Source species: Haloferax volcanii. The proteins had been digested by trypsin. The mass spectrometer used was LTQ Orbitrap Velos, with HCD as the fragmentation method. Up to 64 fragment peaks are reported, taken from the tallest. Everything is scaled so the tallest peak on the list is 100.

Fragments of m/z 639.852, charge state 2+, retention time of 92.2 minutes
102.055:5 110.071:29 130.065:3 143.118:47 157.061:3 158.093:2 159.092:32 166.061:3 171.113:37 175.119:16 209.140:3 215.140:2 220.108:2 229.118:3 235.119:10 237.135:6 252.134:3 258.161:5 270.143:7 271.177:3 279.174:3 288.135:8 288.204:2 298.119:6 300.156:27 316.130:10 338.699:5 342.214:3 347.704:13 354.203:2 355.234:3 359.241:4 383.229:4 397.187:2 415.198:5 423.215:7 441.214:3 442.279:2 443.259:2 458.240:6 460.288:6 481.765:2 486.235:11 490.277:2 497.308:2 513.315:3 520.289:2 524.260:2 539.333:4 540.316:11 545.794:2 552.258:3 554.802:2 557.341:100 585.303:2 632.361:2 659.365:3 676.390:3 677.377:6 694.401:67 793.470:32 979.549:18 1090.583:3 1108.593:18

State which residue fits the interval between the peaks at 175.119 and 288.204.
The peaks are 113.085 apart, matching leucine or isoleucine (L/I) with residue mass 113.084.

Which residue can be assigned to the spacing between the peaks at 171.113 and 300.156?
Observed difference: 129.043. Matching residue: glutamate (E). Residue mass: 129.043.

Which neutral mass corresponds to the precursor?
With 1.00728 as the proton mass, (m/z − 1.00728) × 2 = 1277.689 Da.

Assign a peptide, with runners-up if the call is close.
#1 AVEWVHPTAIR	confident

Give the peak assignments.
| m/z | ion |
|---|---|
| 175.119 | y1 |
| 288.204 | y2 |
| 359.241 | y3 |
| 460.288 | y4 |
| 557.341 | y5 |
| 279.174 | y5 2+ |
| 694.401 | y6 |
| 347.704 | y6 2+ |
| 793.470 | y7 |
| 979.549 | y8 |
| 490.277 | y8 2+ |
| 1108.593 | y9 |
| 554.802 | y9 2+ |
| 171.113 | b2 |
| 300.156 | b3 |
| 486.235 | b4 |
| 585.303 | b5 |
| 158.093 | y1-NH3 |
| 271.177 | y2-NH3 |
| 342.214 | y3-NH3 |
| 442.279 | y4-H2O |
| 443.259 | y4-NH3 |
| 539.333 | y5-H2O |
| 540.316 | y5-NH3 |
| 676.390 | y6-H2O |
| 677.377 | y6-NH3 |
| 338.699 | y6-H2O 2+ |
| 481.765 | y8-NH3 2+ |
| 1090.583 | y9-H2O |
| 545.794 | y9-H2O 2+ |
| 143.118 | a2 |
| 458.240 | a4 |
| 209.140 | int(VH-CO) |
| 229.118 | int(VE) |
| 235.119 | int(HP) |
| 237.135 | int(VH) |
| 252.134 | int(PTA-H2O) |
| 270.143 | int(PTA) |
| 288.135 | int(EW-CO) |
| 298.119 | int(EW-H2O) |
| 316.130 | int(EW) |
| 383.229 | int(PTAI) |
| 397.187 | int(VEW-H2O) |
| 415.198 | int(VEW) |
| 423.215 | int(WVH) |
| 552.258 | int(EWVH) |
| 102.055 | imm E |
| 110.071 | imm H |
| 159.092 | imm W |

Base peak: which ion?
m/z 557.341 is identified as y5, representing the last 5 residues (PTAIR), charge 1+.

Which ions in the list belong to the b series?
b2, b3, b4 and b5.

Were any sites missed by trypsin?
Missed sites: 0.

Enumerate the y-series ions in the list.
y1, y2, y3, y4, y5, y6, y7, y8 and y9.